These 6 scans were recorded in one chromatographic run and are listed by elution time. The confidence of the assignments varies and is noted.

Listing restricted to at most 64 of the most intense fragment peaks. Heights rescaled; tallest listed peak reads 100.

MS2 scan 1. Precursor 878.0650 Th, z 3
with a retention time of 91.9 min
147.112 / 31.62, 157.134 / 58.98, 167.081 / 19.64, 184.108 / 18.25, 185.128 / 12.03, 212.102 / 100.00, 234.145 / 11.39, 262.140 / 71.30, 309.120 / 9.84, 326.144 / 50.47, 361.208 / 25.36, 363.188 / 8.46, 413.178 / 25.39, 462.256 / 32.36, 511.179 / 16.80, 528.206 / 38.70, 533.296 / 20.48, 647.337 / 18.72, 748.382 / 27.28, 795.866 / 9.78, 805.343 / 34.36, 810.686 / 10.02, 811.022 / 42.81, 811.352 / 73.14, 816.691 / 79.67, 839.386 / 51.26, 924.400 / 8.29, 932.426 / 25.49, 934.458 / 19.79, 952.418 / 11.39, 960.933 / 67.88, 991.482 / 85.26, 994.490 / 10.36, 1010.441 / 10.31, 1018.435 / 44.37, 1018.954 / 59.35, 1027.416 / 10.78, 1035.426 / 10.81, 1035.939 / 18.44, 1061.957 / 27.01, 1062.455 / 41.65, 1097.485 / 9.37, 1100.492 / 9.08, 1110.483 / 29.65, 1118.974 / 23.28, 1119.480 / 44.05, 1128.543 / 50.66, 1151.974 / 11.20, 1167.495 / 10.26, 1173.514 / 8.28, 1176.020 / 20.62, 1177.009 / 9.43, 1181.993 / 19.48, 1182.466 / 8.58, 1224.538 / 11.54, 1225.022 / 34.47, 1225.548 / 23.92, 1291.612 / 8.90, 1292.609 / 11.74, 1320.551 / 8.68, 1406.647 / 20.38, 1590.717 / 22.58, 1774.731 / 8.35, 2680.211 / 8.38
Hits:
1. AIPNNSN[+0.9840]GWSGQNYHGWTNATVDK | 98%
Formula: C114H162N34O39 | From protein: ABC transporter substrate-binding protein (B9G79_08215, A0A1Z3N7X4) | Precursor neutral mass: 2631.173 Da
Ion assignments:
147.112 / 31.62 <y1>, 157.134 / 58.98 <a2>, 167.081 / 19.64 <?>, 184.108 / 18.25 <int PN-CO>, 185.128 / 12.03 <b2>, 212.102 / 100.00 <int PN>, 234.145 / 11.39 <?>, 262.140 / 71.30 <y2>, 309.120 / 9.84 <?>, 326.144 / 50.47 <int PNN>, 361.208 / 25.36 <y3>, 363.188 / 8.46 <?>, 413.178 / 25.39 <int PNNS>, 462.256 / 32.36 <y4>, 511.179 / 16.80 <?>, 528.206 / 38.70 <int PNNSN[+0.9840]>, 533.296 / 20.48 <y5>, 647.337 / 18.72 <y6>, 748.382 / 27.28 <y7>, 795.866 / 9.78 <y14++>, 805.343 / 34.36 <?>, 810.686 / 10.02 <?>, 811.022 / 42.81 <?>, 811.352 / 73.14 <?>, 816.691 / 79.67 <y22+++>, 839.386 / 51.26 <y15++>, 924.400 / 8.29 <?>, 932.426 / 25.49 <y16++>, 934.458 / 19.79 <y8>, 952.418 / 11.39 <y17-NH3++>, 960.933 / 67.88 <y17++>, 991.482 / 85.26 <y9>, 994.490 / 10.36 <?>, 1010.441 / 10.31 <?>, 1018.435 / 44.37 <y18++>, 1018.954 / 59.35 <?>, 1027.416 / 10.78 <?>, 1035.426 / 10.81 <?>, 1035.939 / 18.44 <?>, 1061.957 / 27.01 <y19++>, 1062.455 / 41.65 <y19++ isotope>, 1097.485 / 9.37 <?>, 1100.492 / 9.08 <?>, 1110.483 / 29.65 <y20-NH3++>, 1118.974 / 23.28 <y20++>, 1119.480 / 44.05 <y20++ isotope>, 1128.543 / 50.66 <y10>, 1151.974 / 11.20 <?>, 1167.495 / 10.26 <y21-NH3++>, 1173.514 / 8.28 <?>, 1176.020 / 20.62 <y21++>, 1177.009 / 9.43 <b22-H2O++>, 1181.993 / 19.48 <?>, 1182.466 / 8.58 <?>, 1224.538 / 11.54 <y22++>, 1225.022 / 34.47 <?>, 1225.548 / 23.92 <?>, 1291.612 / 8.90 <y11>, 1292.609 / 11.74 <y11 isotope>, 1320.551 / 8.68 <?>, 1406.647 / 20.38 <?>, 1590.717 / 22.58 <y14>, 1774.731 / 8.35 <?>, 2680.211 / 8.38 <?>

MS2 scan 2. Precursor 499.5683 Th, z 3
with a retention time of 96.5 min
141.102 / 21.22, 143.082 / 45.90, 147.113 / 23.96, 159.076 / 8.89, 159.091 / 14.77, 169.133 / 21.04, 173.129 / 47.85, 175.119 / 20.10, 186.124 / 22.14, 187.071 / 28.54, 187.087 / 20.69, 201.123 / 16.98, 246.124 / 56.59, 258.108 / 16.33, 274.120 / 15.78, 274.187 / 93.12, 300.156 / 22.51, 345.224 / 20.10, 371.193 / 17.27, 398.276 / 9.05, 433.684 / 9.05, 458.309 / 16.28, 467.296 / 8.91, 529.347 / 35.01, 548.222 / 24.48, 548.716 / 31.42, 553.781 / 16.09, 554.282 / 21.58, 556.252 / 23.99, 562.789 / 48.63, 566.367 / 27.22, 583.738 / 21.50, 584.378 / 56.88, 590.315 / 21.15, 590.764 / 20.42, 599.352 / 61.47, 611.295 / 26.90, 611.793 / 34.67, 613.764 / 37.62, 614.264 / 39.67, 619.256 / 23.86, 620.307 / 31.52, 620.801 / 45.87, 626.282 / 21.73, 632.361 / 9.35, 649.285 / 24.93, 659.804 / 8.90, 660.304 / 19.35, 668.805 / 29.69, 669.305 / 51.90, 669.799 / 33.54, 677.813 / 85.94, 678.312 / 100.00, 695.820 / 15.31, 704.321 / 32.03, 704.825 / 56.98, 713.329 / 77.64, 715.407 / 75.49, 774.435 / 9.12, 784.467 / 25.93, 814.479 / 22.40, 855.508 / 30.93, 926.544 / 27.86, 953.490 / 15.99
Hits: not identified
Precursor neutral mass: 1495.683 Da

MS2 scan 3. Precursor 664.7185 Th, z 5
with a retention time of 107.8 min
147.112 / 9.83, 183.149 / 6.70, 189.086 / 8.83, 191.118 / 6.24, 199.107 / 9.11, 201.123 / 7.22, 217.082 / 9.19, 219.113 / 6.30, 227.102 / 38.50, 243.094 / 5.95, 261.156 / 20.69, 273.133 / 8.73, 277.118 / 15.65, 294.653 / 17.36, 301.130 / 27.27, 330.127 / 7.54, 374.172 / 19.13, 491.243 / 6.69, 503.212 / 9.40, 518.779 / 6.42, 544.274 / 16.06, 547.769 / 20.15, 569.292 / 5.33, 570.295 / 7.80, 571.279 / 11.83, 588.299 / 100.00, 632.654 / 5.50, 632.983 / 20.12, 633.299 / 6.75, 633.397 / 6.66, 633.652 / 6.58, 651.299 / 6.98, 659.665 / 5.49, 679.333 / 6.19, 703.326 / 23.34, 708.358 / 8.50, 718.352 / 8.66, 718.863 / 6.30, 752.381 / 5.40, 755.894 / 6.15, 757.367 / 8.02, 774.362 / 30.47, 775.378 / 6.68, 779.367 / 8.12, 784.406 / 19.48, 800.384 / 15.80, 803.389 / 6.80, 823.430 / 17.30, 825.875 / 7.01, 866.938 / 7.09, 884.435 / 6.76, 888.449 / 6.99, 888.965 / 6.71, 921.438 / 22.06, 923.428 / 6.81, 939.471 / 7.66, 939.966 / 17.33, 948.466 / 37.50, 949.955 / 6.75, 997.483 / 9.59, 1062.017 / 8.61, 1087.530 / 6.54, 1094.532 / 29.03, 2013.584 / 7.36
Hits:
1. HYAEALNEHKLEPISYPEFEFADPTENK with an M+1 precursor | 90%
Formula: C151H216N36O49 | From protein: Trigger factor (tig, Q6MH01) | Precursor neutral mass: 3318.556 Da (M+1 peak)
Ion assignments:
147.112 / 9.83 <y1>, 183.149 / 6.70 <?>, 189.086 / 8.83 <?>, 191.118 / 6.24 <int FA-CO>, 199.107 / 9.11 <int PT>, 201.123 / 7.22 <int IS>, 217.082 / 9.19 <?>, 219.113 / 6.30 <int FA>, 227.102 / 38.50 <int EP>, 243.094 / 5.95 <?>, 261.156 / 20.69 <y2>, 273.133 / 8.73 <a2>, 277.118 / 15.65 <int EF>, 294.653 / 17.36 <y5++>, 301.130 / 27.27 <b2>, 330.127 / 7.54 <?>, 374.172 / 19.13 <int PEF>, 491.243 / 6.69 <y4>, 503.212 / 9.40 <int PEFE>, 518.779 / 6.42 <?>, 544.274 / 16.06 <?>, 547.769 / 20.15 <?>, 569.292 / 5.33 <?>, 570.295 / 7.80 <y5-H2O>, 571.279 / 11.83 <y5-NH3>, 588.299 / 100.00 <y5>, 632.654 / 5.50 <b16+++>, 632.983 / 20.12 <b16+++ isotope>, 633.299 / 6.75 <?>, 633.397 / 6.66 <?>, 633.652 / 6.58 <?>, 651.299 / 6.98 <?>, 659.665 / 5.49 <?>, 679.333 / 6.19 <?>, 703.326 / 23.34 <y6>, 708.358 / 8.50 <?>, 718.352 / 8.66 <b12++>, 718.863 / 6.30 <?>, 752.381 / 5.40 <?>, 755.894 / 6.15 <?>, 757.367 / 8.02 <?>, 774.362 / 30.47 <y7>, 775.378 / 6.68 <?>, 779.367 / 8.12 <?>, 784.406 / 19.48 <?>, 800.384 / 15.80 <?>, 803.389 / 6.80 <?>, 823.430 / 17.30 <b14++>, 825.875 / 7.01 <?>, 866.938 / 7.09 <b15++>, 884.435 / 6.76 <?>, 888.449 / 6.99 <?>, 888.965 / 6.71 <?>, 921.438 / 22.06 <y8>, 923.428 / 6.81 <?>, 939.471 / 7.66 <b16-H2O++>, 939.966 / 17.33 <b16-NH3++>, 948.466 / 37.50 <b16++>, 949.955 / 6.75 <?>, 997.483 / 9.59 <?>, 1062.017 / 8.61 <?>, 1087.530 / 6.54 <?>, 1094.532 / 29.03 <?>, 2013.584 / 7.36 <?>

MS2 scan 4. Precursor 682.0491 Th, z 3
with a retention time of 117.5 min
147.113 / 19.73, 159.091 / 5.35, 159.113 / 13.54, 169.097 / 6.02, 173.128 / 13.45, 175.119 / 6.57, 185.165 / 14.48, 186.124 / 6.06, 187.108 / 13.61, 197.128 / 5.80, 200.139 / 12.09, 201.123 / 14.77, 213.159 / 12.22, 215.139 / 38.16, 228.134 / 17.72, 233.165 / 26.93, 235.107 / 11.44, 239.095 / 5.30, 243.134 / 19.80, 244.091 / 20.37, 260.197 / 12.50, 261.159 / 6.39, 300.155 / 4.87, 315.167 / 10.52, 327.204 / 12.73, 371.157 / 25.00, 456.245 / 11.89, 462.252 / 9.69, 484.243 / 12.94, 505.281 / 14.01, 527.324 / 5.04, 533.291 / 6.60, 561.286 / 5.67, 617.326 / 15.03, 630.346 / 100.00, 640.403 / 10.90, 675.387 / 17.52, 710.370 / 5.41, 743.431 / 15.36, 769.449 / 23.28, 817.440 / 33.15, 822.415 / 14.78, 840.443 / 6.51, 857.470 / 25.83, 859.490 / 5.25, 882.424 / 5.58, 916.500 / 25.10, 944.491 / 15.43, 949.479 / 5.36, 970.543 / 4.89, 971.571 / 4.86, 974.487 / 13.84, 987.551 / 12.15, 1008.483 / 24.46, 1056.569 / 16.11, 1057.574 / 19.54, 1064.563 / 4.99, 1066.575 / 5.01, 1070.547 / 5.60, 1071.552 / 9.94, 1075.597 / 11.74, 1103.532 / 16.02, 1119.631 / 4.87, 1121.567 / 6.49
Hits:
1. VIK[+57.0215]EIEFASLNIPASDIK | 70%
2. something else | 30%
Precursor neutral mass: 2043.125 Da
Ion assignments:
147.113 / 19.73 <y1>, 159.091 / 5.35 <?>, 159.113 / 13.54 <?>, 169.097 / 6.02 <?>, 173.128 / 13.45 <?>, 175.119 / 6.57 <?>, 185.165 / 14.48 <a2>, 186.124 / 6.06 <?>, 187.108 / 13.61 <?>, 197.128 / 5.80 <?>, 200.139 / 12.09 <?>, 201.123 / 14.77 <?>, 213.159 / 12.22 <b2>, 215.139 / 38.16 <?>, 228.134 / 17.72 <?>, 233.165 / 26.93 <?>, 235.107 / 11.44 <?>, 239.095 / 5.30 <?>, 243.134 / 19.80 <?>, 244.091 / 20.37 <?>, 260.197 / 12.50 <y2>, 261.159 / 6.39 <?>, 300.155 / 4.87 <?>, 315.167 / 10.52 <int SLN>, 327.204 / 12.73 <?>, 371.157 / 25.00 <int PASD>, 456.245 / 11.89 <?>, 462.252 / 9.69 <y4>, 484.243 / 12.94 <int PASDI>, 505.281 / 14.01 <?>, 527.324 / 5.04 <b4>, 533.291 / 6.60 <y5>, 561.286 / 5.67 <?>, 617.326 / 15.03 <?>, 630.346 / 100.00 <y6>, 640.403 / 10.90 <b5>, 675.387 / 17.52 <?>, 710.370 / 5.41 <?>, 743.431 / 15.36 <y7>, 769.449 / 23.28 <b6>, 817.440 / 33.15 <?>, 822.415 / 14.78 <?>, 840.443 / 6.51 <y8-NH3>, 857.470 / 25.83 <y8>, 859.490 / 5.25 <?>, 882.424 / 5.58 <?>, 916.500 / 25.10 <b7>, 944.491 / 15.43 <?>, 949.479 / 5.36 <?>, 970.543 / 4.89 <y9>, 971.571 / 4.86 <?>, 974.487 / 13.84 <?>, 987.551 / 12.15 <b8>, 1008.483 / 24.46 <?>, 1056.569 / 16.11 <b9-H2O>, 1057.574 / 19.54 <y10>, 1064.563 / 4.99 <?>, 1066.575 / 5.01 <?>, 1070.547 / 5.60 <?>, 1071.552 / 9.94 <?>, 1075.597 / 11.74 <?>, 1103.532 / 16.02 <?>, 1119.631 / 4.87 <?>, 1121.567 / 6.49 <?>

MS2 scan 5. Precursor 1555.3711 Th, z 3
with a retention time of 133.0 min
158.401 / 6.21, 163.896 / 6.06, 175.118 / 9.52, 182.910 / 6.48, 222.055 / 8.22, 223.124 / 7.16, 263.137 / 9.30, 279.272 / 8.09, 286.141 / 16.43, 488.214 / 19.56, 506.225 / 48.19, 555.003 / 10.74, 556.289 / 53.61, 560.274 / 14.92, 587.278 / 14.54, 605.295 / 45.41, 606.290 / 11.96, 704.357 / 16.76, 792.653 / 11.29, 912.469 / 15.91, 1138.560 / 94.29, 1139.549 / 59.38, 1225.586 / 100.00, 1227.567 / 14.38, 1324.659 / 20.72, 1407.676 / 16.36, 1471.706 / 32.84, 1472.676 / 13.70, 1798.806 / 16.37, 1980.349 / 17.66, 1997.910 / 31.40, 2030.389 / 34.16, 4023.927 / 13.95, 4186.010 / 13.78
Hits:
1. ADVYGVVANDYDANDINRDDLYEGYQEIM[+15.9949]VSPEQIDAFYR with an M+2 precursor | 50%
2. ADVYGVVAN[+0.9840]DYDANDINRDDLYEGYQEIM[+15.9949]VSPEQIDAFYR with an M+1 precursor | 15%
3. ADVYGVVANDYDANDIN[+0.9840]RDDLYEGYQEIM[+15.9949]VSPEQIDAFYR with an M+1 precursor | 10%
4. ADVYGVVANDYDAN[+0.9840]DINRDDLYEGYQEIM[+15.9949]VSPEQIDAFYR with an M+1 precursor | 10%
5. something else | 15%
The extra dalton could be deamidation or an isotope peak.
From protein: PhoH-like ATPase (phoH, Q6MPT0) | Precursor neutral mass: 4663.091 Da (M+2 peak)
Ion assignments (top candidate):
158.401 / 6.21 <?>, 163.896 / 6.06 <?>, 175.118 / 9.52 <y1>, 182.910 / 6.48 <?>, 222.055 / 8.22 <?>, 223.124 / 7.16 <?>, 263.137 / 9.30 <int VY>, 279.272 / 8.09 <?>, 286.141 / 16.43 <b3>, 488.214 / 19.56 <b5-H2O>, 506.225 / 48.19 <b5>, 555.003 / 10.74 <?>, 556.289 / 53.61 <y4>, 560.274 / 14.92 <?>, 587.278 / 14.54 <b6-H2O>, 605.295 / 45.41 <b6>, 606.290 / 11.96 <?>, 704.357 / 16.76 <b7>, 792.653 / 11.29 <?>, 912.469 / 15.91 <y7>, 1138.560 / 94.29 <y9>, 1139.549 / 59.38 <?>, 1225.586 / 100.00 <y10>, 1227.567 / 14.38 <b22-H2O++>, 1324.659 / 20.72 <y11>, 1407.676 / 16.36 <?>, 1471.706 / 32.84 <y12>, 1472.676 / 13.70 <?>, 1798.806 / 16.37 <?>, 1980.349 / 17.66 <?>, 1997.910 / 31.40 <?>, 2030.389 / 34.16 <?>, 4023.927 / 13.95 <?>, 4186.010 / 13.78 <?>

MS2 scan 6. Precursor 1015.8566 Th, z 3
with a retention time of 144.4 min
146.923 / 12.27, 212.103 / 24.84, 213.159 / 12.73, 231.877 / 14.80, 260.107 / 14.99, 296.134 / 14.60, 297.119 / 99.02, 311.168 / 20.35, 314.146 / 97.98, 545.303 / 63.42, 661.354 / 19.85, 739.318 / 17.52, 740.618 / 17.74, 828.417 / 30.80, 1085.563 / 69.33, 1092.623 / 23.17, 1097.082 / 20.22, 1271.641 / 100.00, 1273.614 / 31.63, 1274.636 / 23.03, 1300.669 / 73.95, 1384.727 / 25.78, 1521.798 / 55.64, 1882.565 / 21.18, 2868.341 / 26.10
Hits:
1. QGQMPNVVIELWQHIWGLSPADLGAER with an M+1 precursor | 90%
Formula: C137H210N38O39S | From protein: Transcriptional regulator, AraC family (araC, Q6MPN7) | Precursor neutral mass: 3044.548 Da (M+1 peak)
Ion assignments:
146.923 / 12.27 <?>, 212.103 / 24.84 <int PN>, 213.159 / 12.73 <int VI>, 231.877 / 14.80 <?>, 260.107 / 14.99 <int QM>, 296.134 / 14.60 <b3-H2O>, 297.119 / 99.02 <b3-NH3>, 311.168 / 20.35 <?>, 314.146 / 97.98 <b3>, 545.303 / 63.42 <y5>, 661.354 / 19.85 <?>, 739.318 / 17.52 <?>, 740.618 / 17.74 <?>, 828.417 / 30.80 <y8>, 1085.563 / 69.33 <y11>, 1092.623 / 23.17 <?>, 1097.082 / 20.22 <?>, 1271.641 / 100.00 <y12>, 1273.614 / 31.63 <?>, 1274.636 / 23.03 <?>, 1300.669 / 73.95 <y23++>, 1384.727 / 25.78 <y13>, 1521.798 / 55.64 <y14>, 1882.565 / 21.18 <?>, 2868.341 / 26.10 <?>

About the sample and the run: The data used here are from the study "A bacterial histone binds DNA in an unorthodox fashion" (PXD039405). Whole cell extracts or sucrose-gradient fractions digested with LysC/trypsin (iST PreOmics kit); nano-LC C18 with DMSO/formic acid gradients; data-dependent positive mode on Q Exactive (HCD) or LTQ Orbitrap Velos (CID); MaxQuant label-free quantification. Experimental condition: organism: Bdellovibrio bacteriovorus; material: cells; extract: whole cell extract; method: Q Exactive, HCD, 120 min gradient. Digestion was done with trypsin. Fragmentation: HCD.